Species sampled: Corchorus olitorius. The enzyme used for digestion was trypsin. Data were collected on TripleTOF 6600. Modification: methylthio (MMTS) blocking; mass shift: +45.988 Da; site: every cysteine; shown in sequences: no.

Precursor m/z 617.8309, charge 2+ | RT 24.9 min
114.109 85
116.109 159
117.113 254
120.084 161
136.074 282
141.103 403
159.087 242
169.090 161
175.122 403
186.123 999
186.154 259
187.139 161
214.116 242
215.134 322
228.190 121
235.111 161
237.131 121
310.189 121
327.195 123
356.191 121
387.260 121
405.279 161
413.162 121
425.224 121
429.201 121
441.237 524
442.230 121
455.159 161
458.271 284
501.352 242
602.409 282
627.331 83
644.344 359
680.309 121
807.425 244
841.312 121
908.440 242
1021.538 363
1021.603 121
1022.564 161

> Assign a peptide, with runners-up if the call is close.
NVLTYWPSVR
Conf.: 0.99
Lower-ranked matches: n/a

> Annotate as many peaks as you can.
175.122,y1
458.271,y4
644.344,y5
807.425,y6
908.440,y7
1021.538,y8
214.116,b2
327.195,b3
441.237,y4-NH3
627.331,y5-NH3
186.123,a2
187.139,int(LT-CO)
215.134,int(LT)
136.074,imm Y
159.087,imm W

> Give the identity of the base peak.
Identity of m/z 186.123: a2 - the first 2 residues (NV), charge 1+, minus CO.